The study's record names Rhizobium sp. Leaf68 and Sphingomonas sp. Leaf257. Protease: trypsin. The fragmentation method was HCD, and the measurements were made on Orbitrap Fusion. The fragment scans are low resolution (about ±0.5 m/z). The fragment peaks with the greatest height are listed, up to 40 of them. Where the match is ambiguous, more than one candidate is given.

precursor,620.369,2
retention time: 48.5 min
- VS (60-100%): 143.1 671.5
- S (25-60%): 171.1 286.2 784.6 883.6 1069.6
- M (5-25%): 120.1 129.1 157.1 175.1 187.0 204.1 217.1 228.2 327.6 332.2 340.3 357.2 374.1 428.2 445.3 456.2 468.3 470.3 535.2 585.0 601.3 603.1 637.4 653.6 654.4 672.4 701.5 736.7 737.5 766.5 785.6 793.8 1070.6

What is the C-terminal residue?
Lysine, K.

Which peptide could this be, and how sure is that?
AVGEVLPELKGK
Confidence: 99%
Runners-up: -

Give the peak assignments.
129.1 y1-H2O, 143.1 a2, 171.1 b2, 204.1 y2, 228.2 b3, 332.2 y3, 357.2 b4, 428.2 a5, 445.3 y4, 456.2 b5, 585.0 y11 2+, 654.4 y6-NH3, 671.5 y6, 672.4 y6 13C, 766.5 y7-H2O, 784.6 y7, 785.6 y7 13C, 883.6 y8, 1069.6 y10, 1070.6 y10 13C

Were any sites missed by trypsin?
missed=1; after K10.

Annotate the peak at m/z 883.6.
m/z 883.6 = y8; the last 8 residues (VLPELKGK), charge 1+.

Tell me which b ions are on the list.
b2, b3, b4 and b5.

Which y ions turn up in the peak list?
y2, y3, y4, y6, y7, y8, y10 and y11.